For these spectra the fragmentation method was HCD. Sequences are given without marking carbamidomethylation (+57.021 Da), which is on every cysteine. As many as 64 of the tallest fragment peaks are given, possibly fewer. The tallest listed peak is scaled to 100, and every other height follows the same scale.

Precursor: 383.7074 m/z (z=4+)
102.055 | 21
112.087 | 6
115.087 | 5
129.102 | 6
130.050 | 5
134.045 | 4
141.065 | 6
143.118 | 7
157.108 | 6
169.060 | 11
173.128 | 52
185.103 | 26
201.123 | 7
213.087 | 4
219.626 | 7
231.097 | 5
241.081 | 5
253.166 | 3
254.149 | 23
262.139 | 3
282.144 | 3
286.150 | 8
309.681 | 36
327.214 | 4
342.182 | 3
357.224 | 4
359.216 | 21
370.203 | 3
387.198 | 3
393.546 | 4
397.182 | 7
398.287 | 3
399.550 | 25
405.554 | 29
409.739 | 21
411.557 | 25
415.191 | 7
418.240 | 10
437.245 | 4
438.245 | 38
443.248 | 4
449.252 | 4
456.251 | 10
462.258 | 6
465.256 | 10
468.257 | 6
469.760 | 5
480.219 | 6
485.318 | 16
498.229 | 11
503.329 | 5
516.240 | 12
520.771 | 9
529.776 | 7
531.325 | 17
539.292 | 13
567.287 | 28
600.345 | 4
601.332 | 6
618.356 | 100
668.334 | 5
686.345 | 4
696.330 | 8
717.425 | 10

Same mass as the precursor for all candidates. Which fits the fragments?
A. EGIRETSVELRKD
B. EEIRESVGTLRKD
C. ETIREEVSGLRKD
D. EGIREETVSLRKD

Chosen: D (EGIREETVSLRKD).

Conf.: 99%
Matched peaks: 134.045 [y1], 262.139 [y2], 418.240 [y3], 531.325 [y4], 618.356 [y5], 309.681 [y5++], 717.425 [y6], 359.216 [y6++], 409.739 [y7++], 411.557 [y10+++], 449.252 [y11+++], 468.257 [y12+++], 456.251 [b4], 600.345 [y5-H2O], 601.332 [y5-NH3], 465.256 [y8-H2O++], 529.776 [y9-H2O++], 169.060 [b2-H2O], 282.144 [b3-H2O], 438.245 [b4-H2O], 219.626 [b4-H2O++], 567.287 [b5-H2O], 696.330 [b6-H2O], 102.055 [a1], 173.128 [internal TV-CO], 201.123 [internal TV], 213.087 [internal ET-H2O], 231.097 [internal ET], 286.150 [internal RE], 327.214 [internal GIR], 357.224 [internal SLR], 397.182 [internal REE-H2O], 398.287 [internal LRK], 415.191 [internal REE], 485.318 [internal SLRK], 516.240 [internal REET], 112.087 [imm(R-NH3)]